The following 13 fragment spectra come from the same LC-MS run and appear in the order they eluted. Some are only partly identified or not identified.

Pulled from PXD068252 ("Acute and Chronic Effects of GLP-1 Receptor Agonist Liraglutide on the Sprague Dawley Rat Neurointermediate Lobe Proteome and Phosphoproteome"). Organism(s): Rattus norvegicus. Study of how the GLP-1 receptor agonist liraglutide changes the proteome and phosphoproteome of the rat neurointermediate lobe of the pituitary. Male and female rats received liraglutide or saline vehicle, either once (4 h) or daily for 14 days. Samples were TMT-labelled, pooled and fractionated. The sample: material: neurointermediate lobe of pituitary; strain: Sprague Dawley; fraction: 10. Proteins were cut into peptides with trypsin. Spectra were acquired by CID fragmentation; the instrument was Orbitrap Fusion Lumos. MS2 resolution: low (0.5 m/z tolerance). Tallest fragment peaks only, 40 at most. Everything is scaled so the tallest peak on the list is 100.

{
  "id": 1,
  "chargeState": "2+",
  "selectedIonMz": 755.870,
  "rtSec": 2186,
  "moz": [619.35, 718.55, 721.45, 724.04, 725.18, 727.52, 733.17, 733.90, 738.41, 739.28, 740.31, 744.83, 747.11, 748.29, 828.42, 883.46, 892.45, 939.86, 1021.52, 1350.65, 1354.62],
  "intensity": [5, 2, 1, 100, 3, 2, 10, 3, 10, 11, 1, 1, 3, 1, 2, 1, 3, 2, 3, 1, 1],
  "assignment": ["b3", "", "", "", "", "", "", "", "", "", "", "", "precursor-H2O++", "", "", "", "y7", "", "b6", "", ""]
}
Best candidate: [+304.2071]-AQDEC[+57.0215]LPAM[+15.9949]R
Match confidence: 90%

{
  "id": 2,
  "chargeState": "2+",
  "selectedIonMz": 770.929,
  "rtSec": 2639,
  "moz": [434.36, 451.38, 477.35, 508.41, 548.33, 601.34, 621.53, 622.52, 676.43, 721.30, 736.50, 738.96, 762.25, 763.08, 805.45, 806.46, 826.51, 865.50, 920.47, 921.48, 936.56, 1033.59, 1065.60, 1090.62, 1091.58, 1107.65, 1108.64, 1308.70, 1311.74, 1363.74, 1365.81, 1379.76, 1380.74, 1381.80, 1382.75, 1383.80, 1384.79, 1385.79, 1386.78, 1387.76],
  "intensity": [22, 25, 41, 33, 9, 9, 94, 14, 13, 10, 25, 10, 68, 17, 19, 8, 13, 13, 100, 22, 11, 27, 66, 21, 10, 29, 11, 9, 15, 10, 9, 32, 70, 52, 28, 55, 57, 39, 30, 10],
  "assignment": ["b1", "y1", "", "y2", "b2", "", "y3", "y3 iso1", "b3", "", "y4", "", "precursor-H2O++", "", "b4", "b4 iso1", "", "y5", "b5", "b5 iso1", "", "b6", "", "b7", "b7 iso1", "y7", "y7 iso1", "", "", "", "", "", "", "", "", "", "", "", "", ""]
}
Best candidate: [+304.2071]-ENQEDLGK[+304.2071]
Match confidence: 99%

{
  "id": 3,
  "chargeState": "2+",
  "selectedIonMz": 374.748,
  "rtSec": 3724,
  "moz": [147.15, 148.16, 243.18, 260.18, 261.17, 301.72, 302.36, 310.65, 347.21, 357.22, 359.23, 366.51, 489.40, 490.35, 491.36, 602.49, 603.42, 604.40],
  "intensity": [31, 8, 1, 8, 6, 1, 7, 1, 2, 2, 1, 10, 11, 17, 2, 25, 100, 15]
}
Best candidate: unknown

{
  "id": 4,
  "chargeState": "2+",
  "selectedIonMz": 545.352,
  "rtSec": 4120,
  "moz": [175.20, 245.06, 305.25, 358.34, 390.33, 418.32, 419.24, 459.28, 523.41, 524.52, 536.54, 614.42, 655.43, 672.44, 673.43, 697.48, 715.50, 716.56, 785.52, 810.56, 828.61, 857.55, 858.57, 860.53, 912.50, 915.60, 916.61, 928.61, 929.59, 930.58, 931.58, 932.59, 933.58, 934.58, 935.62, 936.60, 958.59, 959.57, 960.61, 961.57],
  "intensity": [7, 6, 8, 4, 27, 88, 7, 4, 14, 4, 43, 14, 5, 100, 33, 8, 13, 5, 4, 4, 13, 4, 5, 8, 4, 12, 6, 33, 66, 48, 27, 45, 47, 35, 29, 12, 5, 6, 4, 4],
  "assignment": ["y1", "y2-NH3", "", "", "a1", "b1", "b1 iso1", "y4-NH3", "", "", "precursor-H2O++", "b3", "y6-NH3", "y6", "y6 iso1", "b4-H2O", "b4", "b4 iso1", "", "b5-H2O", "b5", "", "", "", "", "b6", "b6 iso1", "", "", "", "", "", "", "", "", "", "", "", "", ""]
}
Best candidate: [+304.2071]-IPVTLSR
Match confidence: 80%

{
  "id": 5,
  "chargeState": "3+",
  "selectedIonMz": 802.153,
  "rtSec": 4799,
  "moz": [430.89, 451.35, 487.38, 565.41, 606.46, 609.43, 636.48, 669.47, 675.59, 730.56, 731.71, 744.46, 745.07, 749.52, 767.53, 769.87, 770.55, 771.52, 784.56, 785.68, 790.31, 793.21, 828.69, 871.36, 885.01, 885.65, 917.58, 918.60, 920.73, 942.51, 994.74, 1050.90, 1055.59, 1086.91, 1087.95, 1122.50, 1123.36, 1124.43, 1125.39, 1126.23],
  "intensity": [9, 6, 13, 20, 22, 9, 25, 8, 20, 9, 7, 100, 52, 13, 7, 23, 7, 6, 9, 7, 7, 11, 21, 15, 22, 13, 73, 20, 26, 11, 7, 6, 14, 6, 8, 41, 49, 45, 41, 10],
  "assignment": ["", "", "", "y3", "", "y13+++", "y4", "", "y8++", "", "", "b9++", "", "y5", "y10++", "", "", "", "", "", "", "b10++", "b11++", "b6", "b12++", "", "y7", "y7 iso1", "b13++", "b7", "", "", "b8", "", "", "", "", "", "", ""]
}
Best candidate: [+304.2071]-SSTSGFAIK[+304.2071]PAIAGGK[+304.2071]
Match confidence: 99%

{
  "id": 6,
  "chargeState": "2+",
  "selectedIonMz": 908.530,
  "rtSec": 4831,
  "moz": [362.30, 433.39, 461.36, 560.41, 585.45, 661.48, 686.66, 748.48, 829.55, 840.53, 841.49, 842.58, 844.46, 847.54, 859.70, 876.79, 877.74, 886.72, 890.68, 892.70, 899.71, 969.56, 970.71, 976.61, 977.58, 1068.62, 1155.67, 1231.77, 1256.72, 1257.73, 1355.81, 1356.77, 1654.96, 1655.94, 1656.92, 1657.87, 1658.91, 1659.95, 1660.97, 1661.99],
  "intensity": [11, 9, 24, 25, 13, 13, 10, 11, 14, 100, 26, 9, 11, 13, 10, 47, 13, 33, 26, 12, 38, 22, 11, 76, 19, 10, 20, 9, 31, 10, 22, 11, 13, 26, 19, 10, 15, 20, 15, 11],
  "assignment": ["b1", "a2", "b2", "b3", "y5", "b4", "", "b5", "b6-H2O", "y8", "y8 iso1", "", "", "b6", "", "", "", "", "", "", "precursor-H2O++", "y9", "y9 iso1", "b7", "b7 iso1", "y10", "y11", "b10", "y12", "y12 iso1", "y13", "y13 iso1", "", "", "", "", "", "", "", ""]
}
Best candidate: [+304.2071]-GVVTSVEPGTPTVLR
Match confidence: 99%

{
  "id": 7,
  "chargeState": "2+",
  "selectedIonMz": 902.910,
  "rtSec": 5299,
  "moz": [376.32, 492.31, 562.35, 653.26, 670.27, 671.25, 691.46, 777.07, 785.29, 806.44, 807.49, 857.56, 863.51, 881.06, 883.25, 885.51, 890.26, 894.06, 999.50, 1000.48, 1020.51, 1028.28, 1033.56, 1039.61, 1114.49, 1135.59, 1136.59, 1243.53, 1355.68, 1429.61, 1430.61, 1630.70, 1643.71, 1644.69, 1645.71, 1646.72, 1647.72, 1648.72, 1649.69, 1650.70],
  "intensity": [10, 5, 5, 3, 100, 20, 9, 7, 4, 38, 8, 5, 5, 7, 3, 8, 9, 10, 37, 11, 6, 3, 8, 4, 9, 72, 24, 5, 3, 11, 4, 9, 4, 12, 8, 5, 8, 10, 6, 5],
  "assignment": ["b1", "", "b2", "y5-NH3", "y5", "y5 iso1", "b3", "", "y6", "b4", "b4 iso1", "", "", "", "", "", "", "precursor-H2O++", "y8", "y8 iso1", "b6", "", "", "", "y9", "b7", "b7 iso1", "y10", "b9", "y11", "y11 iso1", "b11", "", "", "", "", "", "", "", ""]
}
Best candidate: [+304.2071]-AWEDTLDGYC[+57.0215]DR
Match confidence: 99%

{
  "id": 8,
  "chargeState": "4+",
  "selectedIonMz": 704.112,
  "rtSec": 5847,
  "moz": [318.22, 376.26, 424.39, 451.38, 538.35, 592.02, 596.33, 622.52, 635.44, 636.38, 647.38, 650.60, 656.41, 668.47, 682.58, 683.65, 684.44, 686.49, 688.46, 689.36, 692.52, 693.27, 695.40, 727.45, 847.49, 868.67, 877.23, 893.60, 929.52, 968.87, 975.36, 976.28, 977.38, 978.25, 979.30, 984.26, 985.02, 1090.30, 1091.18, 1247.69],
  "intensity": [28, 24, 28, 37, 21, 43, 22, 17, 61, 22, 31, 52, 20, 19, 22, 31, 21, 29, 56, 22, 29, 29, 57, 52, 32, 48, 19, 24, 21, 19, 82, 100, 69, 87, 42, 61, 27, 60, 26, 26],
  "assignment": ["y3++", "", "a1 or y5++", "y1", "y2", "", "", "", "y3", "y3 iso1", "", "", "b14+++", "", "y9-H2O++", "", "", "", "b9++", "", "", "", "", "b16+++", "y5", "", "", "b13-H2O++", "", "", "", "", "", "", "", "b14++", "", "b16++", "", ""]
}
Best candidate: [+304.2071]-FWHDSDAVLGHFSYPDPSK[+304.2071]
Match confidence: 90%

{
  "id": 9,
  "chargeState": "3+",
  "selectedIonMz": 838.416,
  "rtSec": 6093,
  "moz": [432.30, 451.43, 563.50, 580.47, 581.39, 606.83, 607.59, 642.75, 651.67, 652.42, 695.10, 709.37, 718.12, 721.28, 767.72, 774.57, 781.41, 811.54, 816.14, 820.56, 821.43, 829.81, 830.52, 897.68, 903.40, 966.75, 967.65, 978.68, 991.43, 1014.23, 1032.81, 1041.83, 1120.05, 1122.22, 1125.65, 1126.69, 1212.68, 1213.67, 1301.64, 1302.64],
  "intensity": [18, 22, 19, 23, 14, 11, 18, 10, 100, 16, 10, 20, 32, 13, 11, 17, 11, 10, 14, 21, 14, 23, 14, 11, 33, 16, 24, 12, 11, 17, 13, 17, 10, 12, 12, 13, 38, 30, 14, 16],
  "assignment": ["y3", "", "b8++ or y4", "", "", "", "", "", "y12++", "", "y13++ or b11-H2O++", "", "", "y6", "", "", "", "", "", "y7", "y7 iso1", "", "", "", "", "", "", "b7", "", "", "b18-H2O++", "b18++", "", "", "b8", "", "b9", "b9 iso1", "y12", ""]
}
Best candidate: [+304.2071]-LSSSALDFSPPGTEVSAMC[+57.0215]PR
Match confidence: 90%

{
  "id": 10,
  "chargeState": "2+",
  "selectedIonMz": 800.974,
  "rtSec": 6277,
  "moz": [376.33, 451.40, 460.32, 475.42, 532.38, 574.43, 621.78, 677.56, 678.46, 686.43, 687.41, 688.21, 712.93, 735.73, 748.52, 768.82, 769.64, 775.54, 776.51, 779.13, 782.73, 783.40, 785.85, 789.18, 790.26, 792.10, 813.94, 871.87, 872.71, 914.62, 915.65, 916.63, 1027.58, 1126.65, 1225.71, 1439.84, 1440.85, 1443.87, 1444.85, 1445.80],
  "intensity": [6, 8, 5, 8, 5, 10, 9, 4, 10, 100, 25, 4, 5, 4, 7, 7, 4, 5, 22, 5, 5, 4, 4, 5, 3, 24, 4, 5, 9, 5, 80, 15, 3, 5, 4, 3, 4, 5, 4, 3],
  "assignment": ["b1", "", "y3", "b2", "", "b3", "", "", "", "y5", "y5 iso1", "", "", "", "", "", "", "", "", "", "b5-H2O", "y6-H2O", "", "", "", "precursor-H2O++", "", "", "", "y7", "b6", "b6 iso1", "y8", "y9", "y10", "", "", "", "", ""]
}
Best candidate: [+304.2071]-AVVILDPEWVR
Match confidence: 99%

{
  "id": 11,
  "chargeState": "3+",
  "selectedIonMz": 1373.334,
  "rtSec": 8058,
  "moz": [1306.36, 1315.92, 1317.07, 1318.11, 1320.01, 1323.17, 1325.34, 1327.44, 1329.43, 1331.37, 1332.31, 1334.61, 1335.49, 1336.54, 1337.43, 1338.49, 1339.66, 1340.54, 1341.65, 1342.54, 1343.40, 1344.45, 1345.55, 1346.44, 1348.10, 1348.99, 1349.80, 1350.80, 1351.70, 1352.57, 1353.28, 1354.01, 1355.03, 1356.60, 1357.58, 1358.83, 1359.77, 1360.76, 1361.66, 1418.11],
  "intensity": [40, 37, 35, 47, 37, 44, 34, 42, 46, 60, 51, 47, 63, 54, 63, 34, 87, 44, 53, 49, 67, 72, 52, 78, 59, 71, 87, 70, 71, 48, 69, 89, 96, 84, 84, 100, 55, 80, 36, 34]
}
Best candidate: not identified

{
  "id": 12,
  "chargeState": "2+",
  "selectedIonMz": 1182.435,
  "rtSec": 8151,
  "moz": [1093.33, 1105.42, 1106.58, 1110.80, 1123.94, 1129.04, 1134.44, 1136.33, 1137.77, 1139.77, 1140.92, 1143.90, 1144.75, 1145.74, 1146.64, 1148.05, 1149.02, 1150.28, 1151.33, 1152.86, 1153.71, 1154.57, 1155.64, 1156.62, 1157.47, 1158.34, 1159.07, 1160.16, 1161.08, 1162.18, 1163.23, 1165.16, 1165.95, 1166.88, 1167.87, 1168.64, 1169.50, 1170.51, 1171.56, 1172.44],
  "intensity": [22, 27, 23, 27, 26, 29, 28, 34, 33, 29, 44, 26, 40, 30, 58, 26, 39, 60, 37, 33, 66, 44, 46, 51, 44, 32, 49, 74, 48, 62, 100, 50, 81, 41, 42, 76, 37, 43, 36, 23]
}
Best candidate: none found

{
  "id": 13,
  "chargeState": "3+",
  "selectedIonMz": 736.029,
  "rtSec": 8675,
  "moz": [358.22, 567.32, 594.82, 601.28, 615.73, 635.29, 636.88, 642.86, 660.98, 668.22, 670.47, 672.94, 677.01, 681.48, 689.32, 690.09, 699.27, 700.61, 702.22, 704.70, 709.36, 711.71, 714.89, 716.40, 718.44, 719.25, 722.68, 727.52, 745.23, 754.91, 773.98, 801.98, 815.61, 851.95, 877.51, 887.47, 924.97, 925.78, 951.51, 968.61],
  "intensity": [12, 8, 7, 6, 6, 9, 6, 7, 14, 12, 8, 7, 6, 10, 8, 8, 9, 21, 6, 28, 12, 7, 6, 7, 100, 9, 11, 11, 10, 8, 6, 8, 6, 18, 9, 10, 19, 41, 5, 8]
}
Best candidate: unknown